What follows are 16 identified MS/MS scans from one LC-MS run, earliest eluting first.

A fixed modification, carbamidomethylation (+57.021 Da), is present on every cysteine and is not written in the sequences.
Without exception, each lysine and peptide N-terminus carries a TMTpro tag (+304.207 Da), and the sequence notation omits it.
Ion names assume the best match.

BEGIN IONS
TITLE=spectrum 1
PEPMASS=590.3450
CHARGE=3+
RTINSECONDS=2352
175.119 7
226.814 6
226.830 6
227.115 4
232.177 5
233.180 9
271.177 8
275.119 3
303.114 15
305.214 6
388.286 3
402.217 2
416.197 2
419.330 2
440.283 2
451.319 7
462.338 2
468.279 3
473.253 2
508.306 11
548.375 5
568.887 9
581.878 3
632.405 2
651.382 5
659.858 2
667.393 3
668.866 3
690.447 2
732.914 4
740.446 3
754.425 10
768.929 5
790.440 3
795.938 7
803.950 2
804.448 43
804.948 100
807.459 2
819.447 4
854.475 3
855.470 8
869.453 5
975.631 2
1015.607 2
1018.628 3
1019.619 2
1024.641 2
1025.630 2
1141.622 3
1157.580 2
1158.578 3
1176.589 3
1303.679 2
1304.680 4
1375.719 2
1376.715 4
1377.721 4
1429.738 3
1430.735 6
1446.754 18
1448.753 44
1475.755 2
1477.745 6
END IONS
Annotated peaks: 508.31 (b3++), 754.43 (y4+), 451.32 (y1+), 305.21 (cleaved tag), 651.38 (y6++), 869.45 (y5+), 468.28 (b1+), 667.39 (y3+), 440.28 (a1+), 1015.61 (b3+), 659.86 (b6++)
Sequences that fit:
#1 YKDSSEK, probability 0.90
Mods: only the fixed ones; Source protein: Uncharacterized protein (Bd0401, Q6MQQ9); Neutral mass: 1768.013 Da; Order not fixed by the main ion series: S5-E6

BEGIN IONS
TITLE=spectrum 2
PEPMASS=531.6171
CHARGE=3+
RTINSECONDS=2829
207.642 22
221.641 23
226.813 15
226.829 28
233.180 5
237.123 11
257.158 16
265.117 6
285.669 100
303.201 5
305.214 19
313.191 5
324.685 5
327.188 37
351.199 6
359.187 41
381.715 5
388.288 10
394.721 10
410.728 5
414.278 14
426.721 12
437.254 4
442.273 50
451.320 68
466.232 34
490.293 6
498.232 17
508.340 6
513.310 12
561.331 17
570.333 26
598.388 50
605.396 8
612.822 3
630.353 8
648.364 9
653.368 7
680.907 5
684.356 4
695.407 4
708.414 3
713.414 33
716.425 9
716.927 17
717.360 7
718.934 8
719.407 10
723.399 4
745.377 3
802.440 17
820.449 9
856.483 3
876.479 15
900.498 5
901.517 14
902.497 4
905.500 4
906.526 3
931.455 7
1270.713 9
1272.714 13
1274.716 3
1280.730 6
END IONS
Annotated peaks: 285.67 (b3++), 451.32 (y1+), 442.27 (b1+), 598.39 (y2+), 359.19 (b4++), 713.41 (y3+), 570.33 (b3+), 221.64 (b1++), 305.21 (cleaved tag), 498.23 (b6++), 257.16 (b2++), 876.48 (y4+), 414.28 (a1+), 513.31 (b2+), 653.37 (b4-CH4SO+), 931.46 (b6-CH4SO+), 695.41 (y3-H2O+)
Sequences that fit:
#1 HAGM[Oxidation]YDFK, probability 0.99
Mods: oxidation on M4; Source protein: oxoglutarate dehydrogenase (succinyl-transferring) (sucA, Q6MJP2); Neutral mass: 1591.829 Da; Order not fixed by the main ion series: none

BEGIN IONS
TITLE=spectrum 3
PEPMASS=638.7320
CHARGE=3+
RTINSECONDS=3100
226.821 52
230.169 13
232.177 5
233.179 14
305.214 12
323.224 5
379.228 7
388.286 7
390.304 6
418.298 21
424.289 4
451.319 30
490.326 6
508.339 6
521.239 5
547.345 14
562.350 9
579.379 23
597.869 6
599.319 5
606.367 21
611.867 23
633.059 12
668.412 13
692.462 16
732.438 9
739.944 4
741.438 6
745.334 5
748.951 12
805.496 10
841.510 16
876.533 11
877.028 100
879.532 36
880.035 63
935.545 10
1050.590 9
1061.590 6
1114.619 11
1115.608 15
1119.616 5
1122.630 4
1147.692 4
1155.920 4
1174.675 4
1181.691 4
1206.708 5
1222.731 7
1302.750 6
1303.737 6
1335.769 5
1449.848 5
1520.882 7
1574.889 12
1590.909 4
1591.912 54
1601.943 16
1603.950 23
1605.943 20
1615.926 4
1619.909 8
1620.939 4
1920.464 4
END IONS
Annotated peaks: 451.32 (y1+), 611.87 (b5++), 579.38 (y2+), 418.30 (b1+), 692.46 (y3+), 547.35 (b2+), 668.41 (b6++), 305.21 (cleaved tag), 748.95 (y7++), 633.06 (precursor-NH3+++), 935.55 (y5+), 562.35 (y2-NH3+), 732.44 (b7++), 1222.73 (b5+), 390.30 (a1+), 490.33 (b3++), 739.94 (y7-H2O++)
Sequences that fit:
#1 IEKNEIQK, probability 0.99
Mods: only the fixed ones; Source protein: Menaquinone-specific isochorismate synthase (menF, Q6MHQ4); Neutral mass: 1913.174 Da; Order not fixed by the main ion series: N4-E5

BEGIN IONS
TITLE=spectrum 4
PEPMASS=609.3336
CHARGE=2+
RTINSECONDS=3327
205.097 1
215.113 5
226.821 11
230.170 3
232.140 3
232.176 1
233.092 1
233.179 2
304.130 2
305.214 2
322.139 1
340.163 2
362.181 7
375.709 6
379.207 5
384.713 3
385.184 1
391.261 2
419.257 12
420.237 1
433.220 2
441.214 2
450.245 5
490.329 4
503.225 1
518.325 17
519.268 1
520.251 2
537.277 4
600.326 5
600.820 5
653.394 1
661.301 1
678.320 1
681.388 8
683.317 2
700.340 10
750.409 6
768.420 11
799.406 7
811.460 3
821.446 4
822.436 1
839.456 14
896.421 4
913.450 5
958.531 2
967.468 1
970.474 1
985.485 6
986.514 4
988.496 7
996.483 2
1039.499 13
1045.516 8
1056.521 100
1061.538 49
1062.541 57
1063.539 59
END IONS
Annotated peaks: 518.33 (b2+), 839.46 (b5+), 419.26 (b1+), 768.42 (b4+), 700.34 (y6+), 681.39 (b3+), 362.18 (y3-NH3+), 799.41 (y7+), 750.41 (b4-H2O+), 215.11 (y2-NH3+), 600.82 (precursor-NH3++), 379.21 (y3+), 600.33 (precursor-H2O++), 450.25 (y4+), 490.33 (a2+), 537.28 (y5+), 821.45 (b5-H2O+), 811.46 (a5+), 232.14 (y2+), 520.25 (y5-NH3+), 433.22 (y4-NH3+), 683.32 (y6-NH3+), 305.21 (cleaved tag), 391.26 (a1+), 304.13 (int. YSA-H2O), 322.14 (int. YSA), 653.39 (a3+), 822.44 (b5-NH3+), 519.27 (y5-H2O+)
Sequences that fit:
#1 NVYSAFGR, probability 0.99
Mods: only the fixed ones; Source protein: YdiY protein (ydiY, Q6MRC5); Neutral mass: 1216.653 Da; Order not fixed by the main ion series: G7-R8

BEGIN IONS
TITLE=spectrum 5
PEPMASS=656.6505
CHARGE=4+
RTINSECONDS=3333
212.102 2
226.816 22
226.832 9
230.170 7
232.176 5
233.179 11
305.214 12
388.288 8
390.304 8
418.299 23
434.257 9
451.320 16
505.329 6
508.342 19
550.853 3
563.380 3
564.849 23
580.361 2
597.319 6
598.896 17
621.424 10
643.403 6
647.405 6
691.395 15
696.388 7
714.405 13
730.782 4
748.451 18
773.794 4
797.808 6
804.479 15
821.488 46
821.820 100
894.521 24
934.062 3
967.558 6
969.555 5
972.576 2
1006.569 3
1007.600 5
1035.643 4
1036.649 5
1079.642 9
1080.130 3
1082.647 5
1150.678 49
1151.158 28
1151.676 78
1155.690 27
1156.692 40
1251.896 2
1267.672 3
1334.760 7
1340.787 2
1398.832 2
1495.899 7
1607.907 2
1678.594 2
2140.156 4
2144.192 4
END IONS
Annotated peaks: 564.85 (b4++), 748.45 (y8++), 598.90 (y5++), 451.32 (y1+), 714.41 (b7++), 305.21 (cleaved tag), 434.26 (b1+), 696.39 (b3+), 1495.90 (y8+), 597.32 (b2+), 643.40 (y9+++), 647.41 (y6-H2O++), 730.78 (y11+++), 563.38 (y4++), 1398.83 (y7+)
Sequences that fit:
#1 EYVKPSDAELKK, probability 0.99
Mods: only the fixed ones; Source protein: peptide-methionine (R)-S-oxide reductase (Bd1365, Q6MN95); Neutral mass: 2622.573 Da; Order not fixed by the main ion series: S6-D7, E9-K11

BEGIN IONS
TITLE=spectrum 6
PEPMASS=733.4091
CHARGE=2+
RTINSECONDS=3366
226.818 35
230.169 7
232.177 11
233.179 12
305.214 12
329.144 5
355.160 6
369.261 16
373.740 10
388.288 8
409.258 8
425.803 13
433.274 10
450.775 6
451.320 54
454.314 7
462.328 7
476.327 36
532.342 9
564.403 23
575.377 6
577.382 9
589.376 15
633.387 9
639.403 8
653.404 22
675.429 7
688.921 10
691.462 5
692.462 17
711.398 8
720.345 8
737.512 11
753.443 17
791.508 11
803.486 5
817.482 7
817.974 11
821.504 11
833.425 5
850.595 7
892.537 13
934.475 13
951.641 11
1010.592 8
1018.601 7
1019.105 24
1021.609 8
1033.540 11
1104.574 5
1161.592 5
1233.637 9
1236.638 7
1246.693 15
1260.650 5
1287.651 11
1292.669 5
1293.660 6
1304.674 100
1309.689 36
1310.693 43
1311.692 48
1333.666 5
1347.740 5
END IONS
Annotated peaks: 934.48 (y9+), 305.21 (cleaved tag), 1033.54 (y10+), 433.27 (b2+), 532.34 (b3+), 633.39 (b4+), 720.35 (y7+), 833.43 (y8+), 1104.57 (y11+)
Sequences that fit:
#1 GAVTIATNMAGR, probability 0.90
Mods: only the fixed ones; Source protein: Protein translocase subunit SecA (secA, Q6MR29); Neutral mass: 1464.804 Da; Order not fixed by the main ion series: A6-R12
Likely interfering peptide: KLTPEQAEQIK (3+, m/z 733.12): 451.32 (y1+), 564.40 (y2+), 692.46 (y3+), 821.50 (y4+), 850.60 (b2+), 892.54 (y5+), 951.64 (b3+), 1246.69 (y8+), 1347.74 (y9+)

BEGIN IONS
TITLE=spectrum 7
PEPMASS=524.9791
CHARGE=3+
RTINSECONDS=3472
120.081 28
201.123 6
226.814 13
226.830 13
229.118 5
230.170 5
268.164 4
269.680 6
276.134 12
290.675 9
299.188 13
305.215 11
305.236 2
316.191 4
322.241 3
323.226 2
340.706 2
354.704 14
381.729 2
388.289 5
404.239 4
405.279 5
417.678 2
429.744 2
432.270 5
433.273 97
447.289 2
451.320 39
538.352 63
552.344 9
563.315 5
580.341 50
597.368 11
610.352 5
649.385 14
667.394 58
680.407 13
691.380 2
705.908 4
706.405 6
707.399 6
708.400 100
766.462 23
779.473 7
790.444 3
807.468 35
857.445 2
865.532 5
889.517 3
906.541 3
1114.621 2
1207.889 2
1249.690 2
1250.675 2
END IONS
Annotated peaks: 708.40 (b3+), 433.27 (b1+), 538.35 (y2+), 667.39 (y3+), 580.34 (b2+), 451.32 (y1+), 807.47 (b4+), 120.08 (imm(F)), 766.46 (y4+), 649.39 (y3-H2O+), 680.41 (a3+), 276.13 (int. FQ), 305.22 (cleaved tag), 552.34 (a2+), 779.47 (a4+), 269.68 (y2++), 201.12 (int. VE-CO), 405.28 (a1+), 229.12 (int. VE), 865.53 (y5+), 563.32 (b2-NH3+), 790.44 (b4-NH3+), 906.54 (b5+), 889.52 (b5-NH3+), 691.38 (b3-NH3+)
Sequences that fit:
#1 QFQVVESK, probability 0.99
Mods: only the fixed ones; Source protein: Cell wall-binding protein associated metalloendopeptidase (Bd0398, Q6MQR2); Neutral mass: 1571.915 Da; Order not fixed by the main ion series: none

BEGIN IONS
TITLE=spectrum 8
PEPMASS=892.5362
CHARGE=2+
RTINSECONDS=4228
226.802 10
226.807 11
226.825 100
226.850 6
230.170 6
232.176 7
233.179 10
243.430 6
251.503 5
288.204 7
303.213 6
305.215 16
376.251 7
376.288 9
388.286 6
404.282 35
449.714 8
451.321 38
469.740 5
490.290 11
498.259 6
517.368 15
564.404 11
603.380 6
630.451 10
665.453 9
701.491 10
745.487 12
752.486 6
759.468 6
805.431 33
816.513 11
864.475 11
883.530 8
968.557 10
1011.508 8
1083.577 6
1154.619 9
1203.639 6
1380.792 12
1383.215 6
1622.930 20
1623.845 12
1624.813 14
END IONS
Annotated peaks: 451.32 (y1+), 404.28 (b1+), 305.22 (cleaved tag), 517.37 (b2+), 1380.79 (y10+), 816.51 (b5+), 564.40 (y2+), 968.56 (y6+), 701.49 (b4+), 630.45 (b3+), 376.29 (a1+), 1154.62 (y8+), 665.45 (y3+), 883.53 (precursor-H2O++), 1083.58 (y7+), 752.49 (y4+)
Sequences that fit:
#1 VLLADESSTIK, probability 0.99
Mods: only the fixed ones; Source protein: Putative phosphate regulon protein (Bd2761, Q6MJL4); Neutral mass: 1783.058 Da; Order not fixed by the main ion series: E6-S7

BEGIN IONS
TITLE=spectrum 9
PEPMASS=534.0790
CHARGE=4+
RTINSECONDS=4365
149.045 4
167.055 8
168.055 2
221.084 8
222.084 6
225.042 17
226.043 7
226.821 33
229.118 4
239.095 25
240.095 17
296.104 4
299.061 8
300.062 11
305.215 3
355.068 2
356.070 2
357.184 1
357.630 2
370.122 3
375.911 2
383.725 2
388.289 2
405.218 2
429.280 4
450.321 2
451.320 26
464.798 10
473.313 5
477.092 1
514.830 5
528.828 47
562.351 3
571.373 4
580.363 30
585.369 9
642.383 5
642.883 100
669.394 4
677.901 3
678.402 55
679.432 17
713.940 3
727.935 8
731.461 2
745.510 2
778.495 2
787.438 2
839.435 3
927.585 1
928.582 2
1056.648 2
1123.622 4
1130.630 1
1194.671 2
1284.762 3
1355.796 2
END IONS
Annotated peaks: 642.88 (b9++), 678.40 (b10++), 528.83 (b7++), 580.36 (y2+), 451.32 (y1+), 679.43 (y3+), 464.80 (b6++), 585.37 (b8++), 727.94 (b11++), 229.12 (int. ID), 429.28 (b5++), 669.39 (b10-H2O++), 305.22 (cleaved tag), 562.35 (y2-H2O+), 1284.76 (b9+), 928.58 (b6+), 1355.80 (b10+), 778.50 (y4+), 1056.65 (b7+)
Sequences that fit:
#1 RPVSLAQIDAVVEK, probability 0.99
Mods: only the fixed ones; Source protein: Transcriptional repressor NrdR (nrdR, Q6MNX8); Neutral mass: 2132.287 Da; Order not fixed by the main ion series: R1-L5

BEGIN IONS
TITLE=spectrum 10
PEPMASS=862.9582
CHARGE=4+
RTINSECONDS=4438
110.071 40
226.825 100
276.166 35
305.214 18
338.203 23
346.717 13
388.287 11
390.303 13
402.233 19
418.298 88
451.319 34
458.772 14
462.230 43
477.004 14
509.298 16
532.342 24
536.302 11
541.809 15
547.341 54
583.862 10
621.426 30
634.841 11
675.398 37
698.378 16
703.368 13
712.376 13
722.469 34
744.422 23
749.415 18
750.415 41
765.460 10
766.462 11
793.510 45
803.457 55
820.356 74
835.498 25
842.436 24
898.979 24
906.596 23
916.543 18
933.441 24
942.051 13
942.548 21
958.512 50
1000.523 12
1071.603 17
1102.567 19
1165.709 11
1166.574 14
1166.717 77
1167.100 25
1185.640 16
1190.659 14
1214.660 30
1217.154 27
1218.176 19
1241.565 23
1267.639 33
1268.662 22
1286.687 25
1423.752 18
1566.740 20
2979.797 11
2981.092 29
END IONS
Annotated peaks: 418.30 (b1+), 820.36 (y7+), 803.46 (b4+), 547.34 (b2+), 462.23 (y4+), 110.07 (imm(H)), 675.40 (b3+), 276.17 (y2+), 1286.69 (b10-NH3+), 933.44 (y8+), 1241.57 (y11+), 942.55 (b12++ 13C), 1566.74 (y14+), 916.54 (b5+), 305.21 (cleaved tag), 942.05 (b12++), 390.30 (a1+)
Sequences that fit:
#1 IEQQLTTGAGFKPIDGNHIGWDGETR, probability 0.90
Mods: only the fixed ones; Source protein: Flp2 protein (Bd0118, Q6MRG7); Neutral mass: 3447.804 Da; Order not fixed by the main ion series: T6-K12, P13-D15, G16-H18, G20-D22, G23-E24, T25-R26
Likely interfering peptide: LNPDVDINTHPYIATGLK (3+, m/z 863.82): 451.32 (y1+), 532.34 (b2+), 621.43 (y3+), 722.47 (y4+), 744.42 (b4+), 793.51 (y5+), 906.60 (y6+), 958.51 (b6+), 1071.60 (b7+), 1185.64 (b8+), 1423.75 (b10+)

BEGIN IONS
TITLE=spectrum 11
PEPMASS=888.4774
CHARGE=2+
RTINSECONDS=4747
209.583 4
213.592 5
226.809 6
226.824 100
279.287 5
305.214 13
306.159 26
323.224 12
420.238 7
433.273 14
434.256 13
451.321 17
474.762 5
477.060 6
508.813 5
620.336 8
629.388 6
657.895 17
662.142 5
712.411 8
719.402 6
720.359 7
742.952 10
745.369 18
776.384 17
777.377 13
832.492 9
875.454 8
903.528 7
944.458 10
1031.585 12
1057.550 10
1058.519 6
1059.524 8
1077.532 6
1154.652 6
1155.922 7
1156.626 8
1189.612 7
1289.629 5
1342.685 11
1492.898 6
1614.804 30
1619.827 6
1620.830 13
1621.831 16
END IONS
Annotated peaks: 306.16 (y2+), 745.37 (y7+), 305.21 (cleaved tag), 434.26 (b1+), 1031.59 (b6+), 1342.69 (y12+), 944.46 (y9+), 1057.55 (y10+), 832.49 (b4+), 620.34 (b2+), 1156.63 (y11+), 903.53 (b5+), 719.40 (b3+)
Sequences that fit:
#1 EWVLAQPGGLDMR, probability 0.99
Mods: only the fixed ones; Source protein: ABC-type multidrug transporter with fused ATPase and permease domains (Bd2543, Q6MK68); Neutral mass: 1774.940 Da; Order not fixed by the main ion series: P7-D11, M12-R13

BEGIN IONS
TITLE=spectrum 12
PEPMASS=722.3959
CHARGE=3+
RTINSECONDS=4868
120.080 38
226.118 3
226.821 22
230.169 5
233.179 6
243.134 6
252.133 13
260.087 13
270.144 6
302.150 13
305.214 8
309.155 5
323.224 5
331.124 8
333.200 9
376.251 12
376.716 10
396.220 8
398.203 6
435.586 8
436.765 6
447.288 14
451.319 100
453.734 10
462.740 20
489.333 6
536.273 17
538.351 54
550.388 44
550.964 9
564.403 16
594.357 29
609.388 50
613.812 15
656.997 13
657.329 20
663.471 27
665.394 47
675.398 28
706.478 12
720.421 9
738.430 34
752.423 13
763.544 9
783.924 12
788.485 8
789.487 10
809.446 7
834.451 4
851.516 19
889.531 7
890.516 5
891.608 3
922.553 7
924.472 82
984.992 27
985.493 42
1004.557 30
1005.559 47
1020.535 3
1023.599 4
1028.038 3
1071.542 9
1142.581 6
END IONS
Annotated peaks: 451.32 (y1+), 924.47 (b7+), 538.35 (y2+), 609.39 (y3+), 665.39 (b4+), 120.08 (imm(F)), 738.43 (y4+), 594.36 (b3+), 851.52 (y5+), 447.29 (b2+), 752.42 (b5+), 260.09 (int. SGD), 376.25 (b1+), 720.42 (y4-H2O+), 1071.54 (b8+), 305.21 (cleaved tag), 331.12 (int. ASGD), 809.45 (b6+), 922.55 (y6+), 1142.58 (b9+), 243.13 (int. LE), 1023.60 (y7+)
Sequences that fit:
#1 AAFASGDFATALEASK, probability 0.99
Mods: only the fixed ones; Source protein: Uncharacterized protein (Bd0075, Q6MRK3); Neutral mass: 2164.166 Da; Order not fixed by the main ion series: none
Likely interfering peptide: ALADITDPATGAVIVK (3+, m/z 721.77): 489.33 (b2+), 550.39 (y2+), 663.47 (y3+), 675.40 (b4+), 788.49 (b5+), 889.53 (b6+), 1004.56 (b7+)

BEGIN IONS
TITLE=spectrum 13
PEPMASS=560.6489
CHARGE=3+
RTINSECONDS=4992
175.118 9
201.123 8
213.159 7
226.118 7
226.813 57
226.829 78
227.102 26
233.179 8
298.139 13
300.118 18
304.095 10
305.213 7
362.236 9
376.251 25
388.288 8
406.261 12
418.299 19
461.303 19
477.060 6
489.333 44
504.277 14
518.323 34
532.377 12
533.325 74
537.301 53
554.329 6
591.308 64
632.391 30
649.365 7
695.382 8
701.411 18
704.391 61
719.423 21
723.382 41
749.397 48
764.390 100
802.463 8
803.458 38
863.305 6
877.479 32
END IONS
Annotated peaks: 764.39 (b5+), 591.31 (y5+), 704.39 (y6+), 803.46 (y7+), 518.32 (b3+), 877.48 (b6+), 461.30 (b2+), 504.28 (y4+), 304.10 (int. GMD), 175.12 (y1+), 362.24 (b1+), 649.37 (b4+), 305.21 (cleaved tag)
Sequences that fit:
#1 GVGMDIVLSTVER, probability 0.99
Mods: only the fixed ones; Source protein: histidine kinase (B9G79_15510, A0A1Z3NBM1); Neutral mass: 1678.925 Da; Order not fixed by the main ion series: T10-E12

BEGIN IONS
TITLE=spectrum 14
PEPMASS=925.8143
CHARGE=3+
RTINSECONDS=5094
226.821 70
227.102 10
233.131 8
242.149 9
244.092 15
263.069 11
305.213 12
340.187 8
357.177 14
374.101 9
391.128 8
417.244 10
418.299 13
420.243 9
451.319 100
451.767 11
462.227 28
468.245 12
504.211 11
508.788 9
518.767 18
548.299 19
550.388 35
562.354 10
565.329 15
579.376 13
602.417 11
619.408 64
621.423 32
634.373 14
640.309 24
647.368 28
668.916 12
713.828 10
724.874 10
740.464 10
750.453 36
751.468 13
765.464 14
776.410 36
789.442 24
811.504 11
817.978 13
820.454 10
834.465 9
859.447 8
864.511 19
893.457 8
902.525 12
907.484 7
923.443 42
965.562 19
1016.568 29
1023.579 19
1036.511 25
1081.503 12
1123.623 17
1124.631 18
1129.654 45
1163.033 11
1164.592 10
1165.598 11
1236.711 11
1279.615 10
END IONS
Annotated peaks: 451.32 (y1+), 923.44 (b6+), 776.41 (b5+), 550.39 (y2+), 621.42 (y3+), 647.37 (b4+), 864.51 (y5+), 548.30 (b3+), 965.56 (y6+), 1124.63 (y8+ 13C), 1123.62 (y8+), 357.18 (int. LQD), 305.21 (cleaved tag), 1165.60 (b8+ 13C), 1236.71 (y9+), 504.21 (int. M[Oxidation]LQD), 1164.59 (b8+), 1279.62 (b9+), 859.45 (b6-CH4SO+), 391.13 (int. QDM[Oxidation])
Sequences that fit:
#1 AGDVEM[Oxidation]LQDM[Oxidation]ILSATNEAVK, probability 0.99
Mods: oxidation on M6 and oxidation on M10; Source protein: Nucleoid-associated protein Bd3732 (Bd3732, Q6MH31); Neutral mass: 2774.421 Da; Order not fixed by the main ion series: A1-D3, L7-Q8, M10-I11, S13-A14, N16-E17

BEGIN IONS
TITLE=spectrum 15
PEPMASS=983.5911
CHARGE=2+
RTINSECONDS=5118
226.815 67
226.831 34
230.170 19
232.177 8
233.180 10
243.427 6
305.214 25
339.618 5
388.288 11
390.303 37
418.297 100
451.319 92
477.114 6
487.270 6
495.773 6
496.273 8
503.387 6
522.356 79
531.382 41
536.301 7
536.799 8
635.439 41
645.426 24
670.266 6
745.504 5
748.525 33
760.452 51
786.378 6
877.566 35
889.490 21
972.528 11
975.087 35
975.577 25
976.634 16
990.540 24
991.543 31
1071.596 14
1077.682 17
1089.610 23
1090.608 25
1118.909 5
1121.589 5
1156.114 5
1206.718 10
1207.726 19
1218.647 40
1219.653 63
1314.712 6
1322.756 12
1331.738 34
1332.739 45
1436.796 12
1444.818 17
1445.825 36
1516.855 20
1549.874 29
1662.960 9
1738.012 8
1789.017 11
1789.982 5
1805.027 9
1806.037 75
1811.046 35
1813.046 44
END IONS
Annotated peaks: 418.30 (b1+), 451.32 (y1+), 522.36 (y2+), 760.45 (b4+), 1332.74 (b9+ 13C), 531.38 (b2+), 635.44 (y3+), 1218.65 (b8+), 390.30 (a1+), 877.57 (y5+), 1331.74 (b9+), 748.53 (y4+), 305.21 (cleaved tag), 1090.61 (b7+ 13C), 990.54 (b6+), 645.43 (b3+), 1089.61 (b7+), 889.49 (b5+), 1077.68 (y7+), 1444.82 (b10+), 976.63 (y6+), 1071.60 (b7-H2O+), 972.53 (b6-H2O+), 1206.72 (y8+), 1314.71 (b9-NH3+), 503.39 (a2+)
Sequences that fit:
#1 ILNDETVELLAK, probability 0.95
Mods: only the fixed ones; Source protein: Delta-aminolevulinic acid dehydratase (hemB, Q6MHU2); Neutral mass: 1965.168 Da; Order not fixed by the main ion series: none

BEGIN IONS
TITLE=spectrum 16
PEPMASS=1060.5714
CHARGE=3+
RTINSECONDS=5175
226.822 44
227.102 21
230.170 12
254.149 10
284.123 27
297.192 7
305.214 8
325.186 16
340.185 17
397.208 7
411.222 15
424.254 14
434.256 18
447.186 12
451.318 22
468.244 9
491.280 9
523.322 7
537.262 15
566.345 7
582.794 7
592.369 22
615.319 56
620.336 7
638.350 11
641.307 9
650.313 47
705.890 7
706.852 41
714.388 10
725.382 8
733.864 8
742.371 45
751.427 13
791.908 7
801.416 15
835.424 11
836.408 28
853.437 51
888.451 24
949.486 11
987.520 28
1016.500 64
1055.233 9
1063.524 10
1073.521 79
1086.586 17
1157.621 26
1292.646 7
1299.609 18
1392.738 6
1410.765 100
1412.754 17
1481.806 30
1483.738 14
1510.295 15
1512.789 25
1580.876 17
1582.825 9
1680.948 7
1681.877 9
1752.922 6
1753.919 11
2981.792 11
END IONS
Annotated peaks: 836.41 (b4+), 592.37 (y5++), 451.32 (y1+), 434.26 (b1+), 751.43 (y4+), 949.49 (b5+), 1063.52 (b6+), 305.21 (cleaved tag), 1292.65 (b8+), 620.34 (b2+), 566.35 (y2+)
Sequences that fit:
#1 EWTDLNTQVTELFDKGQDK, probability 0.90
Mods: only the fixed ones; Source protein: Putative methyl accepting chemotaxis protein (Bd1340, Q6MNB9); Neutral mass: 3178.692 Da; Order not fixed by the main ion series: T3-D4, T7-Q8, V9-D14, G16-Q17

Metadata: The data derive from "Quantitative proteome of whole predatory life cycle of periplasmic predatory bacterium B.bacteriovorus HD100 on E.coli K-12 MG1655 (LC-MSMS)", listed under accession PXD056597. The sample was sourced from Bdellovibrio bacteriovorus HD100. The study measures the proteome of the predatory bacterium Bdellovibrio bacteriovorus HD100 across its whole predatory life cycle on Escherichia coli K-12 MG1655 prey, sampling from 15 min to 7 h after mixing, plus attack-phase predator and prey-only controls. Each biological replicate (five in total) was TMTpro 18-plex labelled with a pooled reference, then fractionated at high pH before LC-MS/MS. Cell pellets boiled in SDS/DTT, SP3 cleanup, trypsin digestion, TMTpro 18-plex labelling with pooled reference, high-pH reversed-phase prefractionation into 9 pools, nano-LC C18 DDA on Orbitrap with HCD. Conditions of this sample: strain: HD100 and K-12 MG1655; material: cell pellet; genotype: wild type; medium: Ca/HEPES buffer. Digestion was done with trypsin. The measurements were made on Orbitrap Fusion Lumos.